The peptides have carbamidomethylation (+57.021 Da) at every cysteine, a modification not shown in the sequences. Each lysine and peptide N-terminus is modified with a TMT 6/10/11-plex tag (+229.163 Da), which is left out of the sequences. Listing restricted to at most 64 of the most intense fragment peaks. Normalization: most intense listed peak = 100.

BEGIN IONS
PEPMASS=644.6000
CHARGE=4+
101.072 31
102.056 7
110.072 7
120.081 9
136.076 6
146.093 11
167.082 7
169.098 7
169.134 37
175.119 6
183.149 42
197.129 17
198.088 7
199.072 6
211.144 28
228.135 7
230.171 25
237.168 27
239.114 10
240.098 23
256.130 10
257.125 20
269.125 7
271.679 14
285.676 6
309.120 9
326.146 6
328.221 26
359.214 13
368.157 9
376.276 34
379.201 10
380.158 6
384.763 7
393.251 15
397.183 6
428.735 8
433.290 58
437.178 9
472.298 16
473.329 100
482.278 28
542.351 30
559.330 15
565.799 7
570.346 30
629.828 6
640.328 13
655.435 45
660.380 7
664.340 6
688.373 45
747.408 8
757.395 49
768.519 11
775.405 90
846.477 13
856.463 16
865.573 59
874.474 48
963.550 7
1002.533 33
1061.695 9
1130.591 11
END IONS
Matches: {"ELSESVQQQSAPVPLIS[Phospho]PK": 0.99}
Formula: C105[13C]8H190N25[15N]2O38P; Mass error: -0.1 ppm; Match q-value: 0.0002; From protein: Zinc finger, MYND-type containing 8 (Zmynd8, A0A8I5XZV4); Protein's organism: Rattus norvegicus; Residues the ladder does not order: Q9-V13, P14-I16
Marked peaks:
- 376.276: y1
- 473.329: y2
- 237.168: y2++
- 640.328: y3
- 963.550: y6
- 482.278: y6++
- 359.214: b1
- 472.298: b2
- 559.330: b3
- 688.373: b4
- 775.405: b5
- 874.474: b6
- 1002.533: b7
- 1130.591: b8
- 542.351: y3-H3PO4
- 271.679: y3-H3PO4++
- 655.435: y4-H3PO4
- 328.221: y4-H3PO4++
- 768.519: y5-H3PO4
- 384.763: y5-H3PO4++
- 865.573: y6-H3PO4
- 433.290: y6-H3PO4++
- 1061.695: y8-H3PO4
- 757.395: b5-H2O
- 856.463: b6-H2O
- 660.380: a4
- 747.408: a5
- 846.477: a6
- 169.098: internal AP
- 169.134: internal PV-CO
- 183.149: internal PL-CO
- 197.129: internal PV
- 211.144: internal PL
- 228.135: internal VQ
- 256.130: internal SAP
- 257.125: internal QQ
- 101.072: Imm-Q
- 102.056: Imm-E
- 230.171: intact tag

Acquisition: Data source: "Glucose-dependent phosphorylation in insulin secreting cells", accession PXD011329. The biological source of the sample is Rattus norvegicus. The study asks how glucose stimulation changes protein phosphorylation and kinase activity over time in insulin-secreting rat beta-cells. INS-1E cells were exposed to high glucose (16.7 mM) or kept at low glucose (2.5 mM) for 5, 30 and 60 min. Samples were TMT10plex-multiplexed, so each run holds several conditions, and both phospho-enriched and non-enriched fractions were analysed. Conditions of this sample: strain: INS-1E; material: cell lysate; medium: Krebs-Ringer bicarbonate HEPES buffer; extract: TiO2 phosphopeptide-enriched; multiplexed conditions: high glucose 16.7 mM and low glucose 2.5 mM at 5, 30 and 60 min. The peptides result from digestion with trypsin. The mass spectrometer used for acquisition was LTQ Orbitrap Elite.